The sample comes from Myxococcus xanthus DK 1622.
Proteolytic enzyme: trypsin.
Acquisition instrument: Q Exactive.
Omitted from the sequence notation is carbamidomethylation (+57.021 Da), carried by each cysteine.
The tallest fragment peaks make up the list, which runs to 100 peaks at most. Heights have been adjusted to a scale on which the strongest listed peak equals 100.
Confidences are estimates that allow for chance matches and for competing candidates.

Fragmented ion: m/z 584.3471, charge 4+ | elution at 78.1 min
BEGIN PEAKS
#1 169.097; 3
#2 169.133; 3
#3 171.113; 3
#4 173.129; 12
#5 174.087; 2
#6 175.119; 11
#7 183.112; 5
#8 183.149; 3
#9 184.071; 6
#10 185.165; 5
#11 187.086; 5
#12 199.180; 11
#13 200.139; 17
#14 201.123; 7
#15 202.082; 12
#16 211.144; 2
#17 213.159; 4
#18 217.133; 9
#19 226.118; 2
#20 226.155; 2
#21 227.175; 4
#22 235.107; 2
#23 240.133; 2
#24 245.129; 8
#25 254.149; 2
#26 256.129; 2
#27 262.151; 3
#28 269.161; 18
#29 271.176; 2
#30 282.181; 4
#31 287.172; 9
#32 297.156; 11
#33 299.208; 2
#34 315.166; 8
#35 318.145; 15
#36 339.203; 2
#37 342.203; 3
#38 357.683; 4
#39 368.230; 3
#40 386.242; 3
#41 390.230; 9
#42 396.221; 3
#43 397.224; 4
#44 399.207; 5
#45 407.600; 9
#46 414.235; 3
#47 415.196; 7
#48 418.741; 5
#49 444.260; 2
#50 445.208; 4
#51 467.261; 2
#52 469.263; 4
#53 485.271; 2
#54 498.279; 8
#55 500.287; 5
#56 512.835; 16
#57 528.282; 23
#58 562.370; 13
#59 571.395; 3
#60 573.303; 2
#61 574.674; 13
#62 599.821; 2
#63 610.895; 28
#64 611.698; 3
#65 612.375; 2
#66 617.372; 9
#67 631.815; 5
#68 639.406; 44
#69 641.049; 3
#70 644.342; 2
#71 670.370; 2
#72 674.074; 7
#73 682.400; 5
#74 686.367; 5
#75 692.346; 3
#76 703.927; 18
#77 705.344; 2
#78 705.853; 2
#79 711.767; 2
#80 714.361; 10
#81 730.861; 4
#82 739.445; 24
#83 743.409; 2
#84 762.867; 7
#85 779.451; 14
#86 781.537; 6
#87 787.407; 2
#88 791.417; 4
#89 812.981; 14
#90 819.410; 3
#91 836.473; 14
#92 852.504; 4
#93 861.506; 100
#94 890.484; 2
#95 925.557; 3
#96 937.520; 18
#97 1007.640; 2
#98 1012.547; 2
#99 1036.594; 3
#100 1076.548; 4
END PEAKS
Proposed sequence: GGSLVAKPFAEGPVSRPIGLLIR
Estimated probability: 99%
Mods: none
Molecular formula: C107H180N30O28
Bond coverage: 15 of 22
Protein: Transcriptional regulator, LysR family (MXAN_1402, Q1DCG4)
Location: 251-273
Precursor neutral mass: 2333.359 Da
Order taken from the database: G1-S3, S15-R16, P17-I18, G19-I22
What each peak is: y_1 = 175.119, y_5 = 571.395, y_7 = 781.537, y_9^2 = 512.835, y_10^2 = 562.370, y_11^2 = 610.895, y_11^3 = 407.600, y_12^2 = 639.406, y_13^2 = 703.927, y_14^2 = 739.445, y_15^2 = 812.981, y_16^2 = 861.506, y_16^3 = 574.674, y_17^2 = 925.557, y_17^3 = 617.372, y_18^3 = 641.049, y_19^3 = 674.074, y_20^3 = 711.767, b_3 = 202.082, b_4 = 315.166, b_5 = 414.235, b_6 = 485.271, y_2-NH3 = 271.176, y_9-NH3 = 1007.640, y_16-H2O^2 = 852.504, b_3-H2O = 184.071, b_4-H2O = 297.156, b_5-H2O = 396.221, b_6-H2O = 467.261, a_3 = 174.087, a_4 = 287.172, a_5 = 386.242, internal VA = 171.113, internal SL-CO = 173.129, internal SL-H2O = 183.112, internal PI-CO = 183.149, internal LV-CO = 185.165, internal LL-CO = 199.180, internal AK = 200.139, internal SL = 201.123, internal PI = 211.144, internal LV = 213.159, internal PF-CO = 217.133, internal KP = 226.155, internal LL = 227.175, internal PF = 245.129, internal GPV = 254.149, internal VAK = 299.208, internal AKPF = 444.260, internal PFAE = 445.208